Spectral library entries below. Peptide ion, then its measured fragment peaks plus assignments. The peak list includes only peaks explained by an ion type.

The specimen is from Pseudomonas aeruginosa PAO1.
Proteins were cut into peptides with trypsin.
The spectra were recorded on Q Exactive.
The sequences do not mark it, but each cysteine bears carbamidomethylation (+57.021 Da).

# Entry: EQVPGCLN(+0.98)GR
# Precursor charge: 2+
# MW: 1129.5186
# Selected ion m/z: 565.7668
mass/charge | norm. int. | label
:--- | :--- | :---
84.04 | 68 | E-18 immonium
86.10 | 47 | L/I immonium
102.06 | 47 | a1
158.09 | 82 | y1-17
175.12 | 66 | y1
232.14 | 378 | y2
240.10 | 432 | b2-18
241.08 | 61 | b2-17
258.11 | 538 | b2
339.17 | 61 | b3-18
347.17 | 89 | y3
357.18 | 61 | b3
387.68 | 410 | y7(2+)
437.21 | 51 | y8(2+)
677.30 | 110 | y6
774.36 | 999 | y7
873.42 | 101 | y8
$$$$
Estimated confidence: 0.99

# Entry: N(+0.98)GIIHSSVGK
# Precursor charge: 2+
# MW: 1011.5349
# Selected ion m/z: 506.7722
mass/charge | norm. int. | label
:--- | :--- | :---
72.08 | 68 | V immonium
84.08 | 295 | K-17 immonium
86.10 | 999 | L/I immonium
110.07 | 348 | H immonium
129.10 | 398 | y1-18
130.09 | 175 | y1-17
147.11 | 302 | y1
186.12 | 88 | y2-18
204.13 | 309 | y2
223.16 | 69 | internal IH-28
251.15 | 146 | internal IH
258.14 | 197 | a3
286.14 | 381 | b3
307.67 | 99 | y6(2+)
364.21 | 220 | y7(2+)
390.23 | 83 | y4
449.26 | 165 | y9(2+)
477.27 | 300 | y5
498.27 | 141 | precursor-17(2+)
536.28 | 93 | b5
614.32 | 580 | y6
727.41 | 243 | y7
$$$$
Estimated confidence: 0.99